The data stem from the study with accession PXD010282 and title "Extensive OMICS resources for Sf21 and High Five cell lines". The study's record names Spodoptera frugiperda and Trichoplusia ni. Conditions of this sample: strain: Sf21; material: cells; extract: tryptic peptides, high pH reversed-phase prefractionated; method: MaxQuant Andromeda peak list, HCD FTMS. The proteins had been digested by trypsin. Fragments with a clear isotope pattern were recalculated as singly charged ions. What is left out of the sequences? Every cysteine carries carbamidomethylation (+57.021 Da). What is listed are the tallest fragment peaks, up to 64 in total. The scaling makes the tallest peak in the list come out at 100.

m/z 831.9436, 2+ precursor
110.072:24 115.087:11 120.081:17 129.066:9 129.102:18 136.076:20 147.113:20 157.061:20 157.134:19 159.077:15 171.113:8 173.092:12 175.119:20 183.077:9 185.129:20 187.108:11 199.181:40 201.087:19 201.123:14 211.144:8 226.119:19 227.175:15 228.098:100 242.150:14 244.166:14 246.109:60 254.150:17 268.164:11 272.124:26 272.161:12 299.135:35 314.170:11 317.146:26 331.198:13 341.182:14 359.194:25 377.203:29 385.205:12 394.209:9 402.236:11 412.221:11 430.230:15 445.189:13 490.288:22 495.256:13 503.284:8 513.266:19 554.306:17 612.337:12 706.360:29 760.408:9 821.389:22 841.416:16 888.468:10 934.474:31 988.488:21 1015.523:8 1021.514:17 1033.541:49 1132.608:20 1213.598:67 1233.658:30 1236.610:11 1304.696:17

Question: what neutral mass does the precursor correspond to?
1661.873 Da, found by subtracting 1.00728 from the m/z and multiplying the difference by 2.

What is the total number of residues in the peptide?
A total of 16 residues.

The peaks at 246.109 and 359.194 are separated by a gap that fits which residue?
The separation is 113.085, consistent with leucine or isoleucine (L/I) at residue mass 113.084.

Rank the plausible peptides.
SSALATVVLDSELTEK (0.99)

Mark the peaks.
y1-H2O 129.102 | y1 147.113 | b2-H2O 157.061 | int(AL-CO) 157.134 | int(SA) 159.077 | int(AT) 173.092 | int(AL) 185.129 | int(TV) 201.123 | b3-H2O 228.098 | b3 246.109 | int(SAL-H2O) 254.150 | int(SAL) 272.161 | a4 331.198 | b4-H2O 341.182 | b4 359.194 | y3 377.203 | a5 402.236 | b5-H2O 412.221 | b5 430.230 | y4 490.288 | b6-H2O 513.266 | b7-H2O 612.337 | y6 706.360 | y7 821.389 | y8 934.474 | y9-H2O 1015.523 | y9 1033.541 | y10 1132.608 | y11 1233.658 | y12 1304.696